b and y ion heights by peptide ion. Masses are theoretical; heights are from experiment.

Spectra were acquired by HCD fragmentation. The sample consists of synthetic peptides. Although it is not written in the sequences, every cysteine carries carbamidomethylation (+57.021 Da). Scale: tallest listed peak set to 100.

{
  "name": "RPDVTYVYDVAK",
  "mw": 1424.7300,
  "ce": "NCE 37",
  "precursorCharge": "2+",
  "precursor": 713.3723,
  "mz_values": [1279.632, 1208.595, 1109.526, 994.499, 831.436, 732.367, 694.377, 595.309, 569.304, 555.267, 497.753, 468.257, 432.245, 416.222, 369.188, 366.687, 317.218, 254.161, 218.150, 147.113],
  "intensity_values": [4, 8, 100, 8, 39, 43, 1, 4, 11, 1, 2, 5, 4, 4, 19, 2, 11, 9, 39, 29],
  "assignment": ["b11", "b10", "b9", "b8", "b7", "b6", "y6", "y5", "b5", "b9(2+)", "b8(2+)", "b4", "y4", "b7(2+)", "b3", "b6(2+)", "y3", "b2", "y2", "y1"]
}

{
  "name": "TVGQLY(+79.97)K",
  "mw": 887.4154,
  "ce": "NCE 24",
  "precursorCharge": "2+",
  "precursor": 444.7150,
  "mz_values": [787.375, 688.307, 631.285, 503.227, 394.191, 390.142, 258.145, 201.123],
  "intensity_values": [3, 100, 2, 8, 4, 5, 1, 23],
  "assignment": ["y6", "y5", "y4", "y3", "y6(2+)", "y2", "b3", "b2"]
}

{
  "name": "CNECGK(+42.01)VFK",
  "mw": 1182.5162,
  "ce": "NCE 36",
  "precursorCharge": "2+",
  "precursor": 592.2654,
  "mz_values": [1023.493, 909.450, 791.281, 780.407, 621.176, 620.377, 564.154, 563.355, 404.123, 393.250, 390.707, 294.181, 275.081, 147.113],
  "intensity_values": [16, 41, 3, 59, 12, 78, 3, 16, 51, 51, 3, 100, 54, 63],
  "assignment": ["y8", "y7", "b6", "y6", "b5", "y5", "b4", "y4", "b3", "y3", "y6(2+)", "y2", "b2", "y1"]
}

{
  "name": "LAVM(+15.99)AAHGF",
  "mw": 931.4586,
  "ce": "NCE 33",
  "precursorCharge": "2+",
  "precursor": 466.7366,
  "mz_values": [819.382, 748.345, 649.276, 502.241, 431.204, 374.676, 360.167, 325.142, 284.197, 223.108, 185.128, 166.086],
  "intensity_values": [9, 18, 39, 35, 16, 12, 62, 5, 11, 10, 100, 21],
  "assignment": ["y8", "y7", "y6", "y5", "y4", "y7(2+)", "y3", "y6(2+)", "b3", "y2", "b2", "y1"]
}

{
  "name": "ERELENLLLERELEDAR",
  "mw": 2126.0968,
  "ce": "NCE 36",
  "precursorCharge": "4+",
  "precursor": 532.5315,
  "mz_values": [999.534, 997.531, 884.447, 771.363, 735.899, 732.352, 678.878, 657.320, 622.336, 603.310, 565.794, 528.278, 509.252, 490.226, 444.730, 442.727, 415.194, 386.185, 361.183, 329.164, 286.151, 246.156, 175.119],
  "intensity_values": [9, 2, 17, 52, 7, 3, 8, 20, 57, 4, 83, 15, 17, 3, 7, 3, 7, 1, 6, 1, 4, 100, 8],
  "assignment": ["y16(2+)", "b8", "b7", "b6", "y12(2+)", "y6", "y11(2+)", "b5", "y10(2+)", "y5", "y9(2+)", "b4", "y8(2+)", "y4", "y7(2+)", "b7(2+)", "b3", "b6(2+)", "y3", "b5(2+)", "b2", "y2", "y1"]
}

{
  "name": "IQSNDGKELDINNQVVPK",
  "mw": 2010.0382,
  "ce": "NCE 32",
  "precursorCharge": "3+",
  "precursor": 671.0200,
  "mz_values": [1268.684, 1213.606, 1139.642, 1100.522, 1026.558, 985.495, 949.484, 932.974, 911.531, 885.455, 872.411, 841.939, 798.447, 784.918, 727.404, 721.350, 684.404, 664.328, 570.361, 558.252, 550.765, 493.251, 442.302, 343.234, 329.182, 244.166, 242.150, 147.113],
  "intensity_values": [5, 2, 5, 7, 10, 2, 4, 1, 7, 30, 3, 3, 14, 3, 3, 3, 3, 1, 2, 2, 3, 1, 3, 15, 2, 100, 32, 9],
  "assignment": ["y11", "b11", "y10", "b10", "y9", "b9", "y17(2+)", "b17(2+)", "y8", "y16(2+)", "b8", "y15(2+)", "y7", "y14(2+)", "y13(2+)", "b13(2+)", "y6", "b12(2+)", "y5", "b5", "b10(2+)", "b9(2+)", "y4", "y3", "b3", "y2", "b2", "y1"]
}

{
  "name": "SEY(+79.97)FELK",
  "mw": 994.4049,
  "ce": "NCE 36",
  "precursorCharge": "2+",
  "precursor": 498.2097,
  "mz_values": [908.380, 779.338, 736.223, 607.180, 536.308, 460.112, 389.239, 260.197, 217.082, 147.113],
  "intensity_values": [11, 73, 1, 8, 35, 58, 25, 100, 58, 95],
  "assignment": ["y6", "y5", "b5", "b4", "y4", "b3", "y3", "y2", "b2", "y1"]
}

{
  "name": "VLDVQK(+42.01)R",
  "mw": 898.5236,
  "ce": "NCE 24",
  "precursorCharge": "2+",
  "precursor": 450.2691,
  "mz_values": [800.462, 687.378, 572.352, 473.283, 427.255, 400.735, 345.224, 344.193, 328.187, 286.679, 213.160, 175.119],
  "intensity_values": [14, 100, 17, 20, 2, 9, 5, 1, 14, 2, 25, 2],
  "assignment": ["y6", "y5", "y4", "y3", "b4", "y6(2+)", "y2", "y5(2+)", "b3", "y4(2+)", "b2", "y1"]
}

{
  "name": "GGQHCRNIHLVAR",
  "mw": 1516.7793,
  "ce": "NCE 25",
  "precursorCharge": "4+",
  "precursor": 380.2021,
  "mz_values": [923.426, 810.342, 638.346, 595.367, 587.288, 569.817, 530.746, 487.593, 468.586, 462.217, 458.309, 425.900, 424.884, 405.675, 391.861, 354.167, 348.653, 345.224, 326.870, 298.187, 246.156, 229.658, 175.119, 115.050],
  "intensity_values": [11, 2, 2, 5, 7, 8, 79, 20, 16, 22, 61, 94, 2, 13, 5, 20, 2, 100, 1, 7, 46, 15, 15, 11],
  "assignment": ["b8", "b7", "y10(2+)", "y5", "b10(2+)", "y9(2+)", "b9(2+)", "y12(3+)", "y11(3+)", "b8(2+)", "y4", "y10(3+)", "b11(3+)", "b7(2+)", "b10(3+)", "b9(3+)", "b6(2+)", "y3", "y8(3+)", "y5(2+)", "y2", "y4(2+)", "y1", "b2"]
}

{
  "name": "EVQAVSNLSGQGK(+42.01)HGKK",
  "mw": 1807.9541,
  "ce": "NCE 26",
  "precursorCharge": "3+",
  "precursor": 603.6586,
  "mz_values": [968.527, 790.929, 726.900, 691.381, 641.847, 598.331, 541.309, 484.767, 428.214, 357.177, 235.148, 229.118, 147.113],
  "intensity_values": [2, 55, 86, 63, 100, 12, 3, 7, 3, 3, 54, 7, 2],
  "assignment": ["y9", "y15(2+)", "y14(2+)", "y13(2+)", "y12(2+)", "y11(2+)", "y10(2+)", "y9(2+)", "b4", "b3", "y4(2+)", "b2", "y1"]
}

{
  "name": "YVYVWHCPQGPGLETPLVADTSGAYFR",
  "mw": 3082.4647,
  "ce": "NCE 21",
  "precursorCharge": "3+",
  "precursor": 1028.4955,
  "mz_values": [1787.821, 1696.854, 1686.773, 1557.731, 1526.749, 1444.647, 1411.174, 1397.706, 1381.650, 1329.642, 1300.118, 1296.658, 1290.572, 1280.108, 1264.599, 1236.089, 1233.551, 1199.605, 1192.573, 1187.068, 1142.049, 1118.539, 1105.492, 1086.521, 1084.535, 1049.017, 1038.523, 1008.440, 999.483, 987.453, 942.941, 925.968, 916.416, 897.457, 894.414, 848.409, 843.890, 820.420, 801.389, 779.369, 722.827, 711.350, 700.341, 699.357, 694.316, 648.833, 645.790, 617.279, 613.309, 556.288, 543.764, 525.271, 485.251, 426.202, 322.187, 263.139, 175.119],
  "intensity_values": [19, 1, 9, 6, 14, 3, 6, 24, 2, 6, 2, 94, 21, 10, 2, 2, 22, 8, 5, 7, 4, 6, 2, 28, 14, 32, 7, 14, 26, 81, 5, 25, 34, 26, 76, 9, 46, 4, 16, 28, 14, 4, 18, 32, 2, 100, 3, 2, 16, 6, 1, 10, 8, 15, 6, 17, 5],
  "assignment": ["b15", "y16", "b14", "b13", "y14", "b12", "y25(2+)", "y13", "b25(2+)", "y24(2+)", "b24(2+)", "y12", "b10", "y23(2+)", "b23(2+)", "b22(2+)", "b9", "y11", "b21(2+)", "y22(2+)", "b20(2+)", "y21(2+)", "b8", "y10", "b19(2+)", "b18(2+)", "y20(2+)", "b7", "b17(2+)", "y9", "b16(2+)", "y18(2+)", "y8", "y17(2+)", "b15(2+)", "b6", "b14(2+)", "y15(2+)", "y7", "b13(2+)", "b12(2+)", "b5", "y6", "y13(2+)", "b11(2+)", "y12(2+)", "b10(2+)", "b9(2+)", "y5", "y4", "y10(2+)", "b4", "y3", "b3", "y2", "b2", "y1"]
}

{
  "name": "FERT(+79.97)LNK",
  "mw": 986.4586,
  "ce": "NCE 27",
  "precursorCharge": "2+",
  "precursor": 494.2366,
  "mz_values": [841.360, 840.398, 727.317, 711.355, 614.233, 433.219, 421.184, 420.702, 374.240, 356.181, 277.118, 261.156, 147.113],
  "intensity_values": [93, 5, 11, 23, 21, 20, 7, 15, 32, 24, 27, 57, 100],
  "assignment": ["b6", "y6", "b5", "y5", "b4", "b3", "b6(2+)", "y6(2+)", "y3", "y5(2+)", "b2", "y2", "y1"]
}

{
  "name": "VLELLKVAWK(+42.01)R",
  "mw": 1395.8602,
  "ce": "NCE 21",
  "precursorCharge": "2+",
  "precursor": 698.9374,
  "mz_values": [1222.756, 1055.672, 942.588, 866.571, 829.504, 795.534, 701.409, 649.403, 602.341, 592.861, 568.370, 531.304, 528.340, 455.286, 345.224, 342.202, 175.119],
  "intensity_values": [26, 11, 41, 33, 85, 43, 100, 14, 70, 59, 56, 44, 12, 41, 11, 25, 31],
  "assignment": ["b10", "y8", "y7", "b8", "y6", "b7", "y5", "y10(2+)", "y4", "y9(2+)", "b5", "y3", "y8(2+)", "b4", "y2", "b3", "y1"]
}

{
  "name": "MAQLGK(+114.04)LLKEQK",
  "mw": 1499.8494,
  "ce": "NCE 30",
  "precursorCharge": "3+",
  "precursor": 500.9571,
  "mz_values": [1170.720, 1057.636, 758.477, 685.412, 649.893, 645.393, 585.864, 532.309, 529.322, 500.811, 485.281, 404.214, 331.143, 275.171, 203.085, 147.113],
  "intensity_values": [7, 13, 14, 100, 40, 13, 72, 16, 49, 16, 7, 6, 15, 11, 24, 12],
  "assignment": ["y9", "y8", "y6", "y11(2+)", "y10(2+)", "y5", "y9(2+)", "y4", "y8(2+)", "y7(2+)", "b8(2+)", "y3", "b3", "y2", "b2", "y1"]
}